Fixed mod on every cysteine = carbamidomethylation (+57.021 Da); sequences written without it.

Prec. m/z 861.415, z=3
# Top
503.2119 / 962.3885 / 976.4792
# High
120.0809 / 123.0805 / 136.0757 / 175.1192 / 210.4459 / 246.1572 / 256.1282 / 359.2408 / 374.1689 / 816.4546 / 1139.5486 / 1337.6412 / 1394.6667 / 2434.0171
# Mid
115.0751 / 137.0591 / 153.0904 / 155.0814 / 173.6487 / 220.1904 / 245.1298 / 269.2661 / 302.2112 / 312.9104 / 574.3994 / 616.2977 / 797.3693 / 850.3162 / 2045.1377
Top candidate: ACDPFEELLLGPTYCSQEILAR 0.90
Chemical formula: C113H176N28O37S2
Calculated mass: 2581.2193 Da
Intensity explained: 68%
Bonds covered: 9 of 21
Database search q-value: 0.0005
Order not shown by the fragments: A1-L8, P12-T13, S16-I19
Matched peaks:
mz,ion
175.1192,y1
246.1572,y2
359.2408,y3
816.4546,y7
976.4792,y8
1139.5486,y9
1337.6412,y11
1394.6667,y12
962.3885,b8
155.0814,int GP
245.1298,int PF
256.1282,int GPT
374.1689,int PFE
503.2119,int PFEE
616.2977,int PFEEL
120.0809,Imm-F
136.0757,Imm-Y

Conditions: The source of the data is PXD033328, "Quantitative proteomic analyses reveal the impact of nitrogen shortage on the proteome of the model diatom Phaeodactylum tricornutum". Organism of origin: Phaeodactylum tricornutum. Proteins were cut into peptides with trypsin. Acquired on Q Exactive HF with HCD.